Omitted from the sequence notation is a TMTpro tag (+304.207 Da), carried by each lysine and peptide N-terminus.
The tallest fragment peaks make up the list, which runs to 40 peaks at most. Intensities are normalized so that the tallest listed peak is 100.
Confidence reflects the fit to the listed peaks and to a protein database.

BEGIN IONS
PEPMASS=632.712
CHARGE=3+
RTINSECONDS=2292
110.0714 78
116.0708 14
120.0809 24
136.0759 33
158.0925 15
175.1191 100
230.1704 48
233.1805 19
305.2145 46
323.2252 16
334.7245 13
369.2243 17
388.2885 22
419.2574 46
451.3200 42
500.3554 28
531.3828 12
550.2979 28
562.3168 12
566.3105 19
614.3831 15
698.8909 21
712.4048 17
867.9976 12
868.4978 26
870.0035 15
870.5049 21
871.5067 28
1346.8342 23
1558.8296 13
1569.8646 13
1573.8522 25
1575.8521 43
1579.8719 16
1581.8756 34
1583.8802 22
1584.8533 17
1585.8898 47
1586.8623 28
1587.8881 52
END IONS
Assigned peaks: 158.0925 (y1-NH3); 175.1191 (y1); 305.2145 (intact tag); 419.2574 (b1); 500.3554 (y4); 550.2979 (b2); 698.8909 (b7²⁺); 1346.8342 (y9)
Putative IDs:
1) NMPSKTELIVR, fairly confident
Modified residues: only the fixed ones | Elemental formula: C71[13C]14H148N18[15N]4O23S | Calculated monoisotopic mass: 1895.1159 Da | Explained intensity: 27% | Bond coverage: 4 of 10 | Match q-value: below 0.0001 | Stretches of unproven order: P3-E7, L8-V10

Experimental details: The sample derives from Homo sapiens. Recorded for this sample: strain: LNCaP; material: nuclear lysate. Proteolysis was carried out with trypsin. Mass spectrometer: Orbitrap Exploris 480. Fragmentation method: HCD.